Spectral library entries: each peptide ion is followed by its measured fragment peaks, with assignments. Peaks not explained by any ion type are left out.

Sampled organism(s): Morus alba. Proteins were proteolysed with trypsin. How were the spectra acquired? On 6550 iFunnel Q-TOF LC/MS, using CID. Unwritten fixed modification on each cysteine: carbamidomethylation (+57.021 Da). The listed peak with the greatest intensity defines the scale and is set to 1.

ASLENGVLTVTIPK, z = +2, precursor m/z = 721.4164
72.079	0.31 "Imm-V"
86.095	0.79 "Imm-L/I"
129.101	0.42 "y1-18"
185.164	0.43 "int. VL-28"
213.160	0.28 "int. VL"
243.133	0.14 "int. LE"
244.164	1.00 "y2"
254.146	0.21 "b3-18"
272.163	0.19 "b3"
357.251	0.25 "y3"
401.211	0.18 "b4"
458.290	0.15 "y4"
498.224	0.12 "b5-17"
557.361	0.11 "y5"
642.373	0.20 "y12(2+)"
658.410	0.40 "y6"
685.896	0.18 "y13(2+)"
771.497	0.18 "y7"
927.590	0.19 "y9"
1041.629	0.27 "y10"
1170.667	0.09 "y11"
ID confidence: very high

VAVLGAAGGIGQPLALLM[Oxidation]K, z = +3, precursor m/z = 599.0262
70.063	0.41 "Imm-P"
72.080	0.80 "Imm-V"
84.043	0.15 "Imm-Q-17"
86.095	0.51 "Imm-L/I"
147.112	0.11 "y1"
171.111	0.22 "b2"
186.087	0.37 "int. GQ"
270.177	0.40 "b3"
401.250	0.53 "y7(2+)"
407.235	0.12 "y3"
511.320	0.14 "b6"
550.326	0.13 "y10(2+)"
582.360	0.11 "b7"
696.405	0.23 "b9"
706.892	0.18 "y15(2+)"
801.491	1.00 "y7"
809.477	0.13 "b10"
986.568	0.20 "y9"
994.558	0.24 "b12"
ID confidence: high

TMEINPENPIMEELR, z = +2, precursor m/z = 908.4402
175.120	0.24 "y1"
205.099	0.48 "a2"
233.093	0.43 "b2"
243.133	0.15 "int. EI"
357.177	0.37 "int. EIN"
362.136	1.00 "b3"
475.219	0.15 "b4"
546.284	0.49 "y4"
571.256	0.31 "b5-18"
589.258	0.80 "b5"
614.302	0.18 "y10(2+)"
671.326	0.13 "y11(2+)"
682.322	0.19 "int. PENPIM"
887.461	0.35 "y7"
1001.502	0.41 "y8"
1121.522	0.18 "b10-18"
1227.597	0.70 "y10"
1341.640	0.32 "y11"
ID confidence: very high